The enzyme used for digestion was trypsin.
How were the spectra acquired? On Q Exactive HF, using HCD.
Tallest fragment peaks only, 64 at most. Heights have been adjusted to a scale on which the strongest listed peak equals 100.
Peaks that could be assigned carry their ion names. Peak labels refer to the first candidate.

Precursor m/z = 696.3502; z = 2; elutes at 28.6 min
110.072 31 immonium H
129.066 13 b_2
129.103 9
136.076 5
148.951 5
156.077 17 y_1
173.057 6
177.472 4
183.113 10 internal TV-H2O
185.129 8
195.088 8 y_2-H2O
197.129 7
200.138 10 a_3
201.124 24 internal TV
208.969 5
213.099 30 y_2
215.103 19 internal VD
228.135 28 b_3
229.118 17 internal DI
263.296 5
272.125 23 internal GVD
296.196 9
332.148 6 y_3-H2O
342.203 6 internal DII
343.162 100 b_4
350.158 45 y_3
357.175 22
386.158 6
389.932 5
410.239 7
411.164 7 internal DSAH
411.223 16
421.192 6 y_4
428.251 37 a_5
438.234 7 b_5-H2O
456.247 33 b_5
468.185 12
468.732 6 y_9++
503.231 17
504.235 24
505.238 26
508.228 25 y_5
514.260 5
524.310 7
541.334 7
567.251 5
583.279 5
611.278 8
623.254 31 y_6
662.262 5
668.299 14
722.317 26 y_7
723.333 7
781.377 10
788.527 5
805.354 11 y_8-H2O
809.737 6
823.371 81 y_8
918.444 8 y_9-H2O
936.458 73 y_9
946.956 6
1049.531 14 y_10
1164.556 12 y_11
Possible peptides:
1) AGVDIITVDSAHGH	99%
Elemental formula: C59H94N18O21
Precursor error: +1.3 ppm
Intensity explained: 73%
Cleavages seen: 12 of 13
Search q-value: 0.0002
Precursor neutral mass: 1390.686 Da
Stretches of unproven order: A1-G2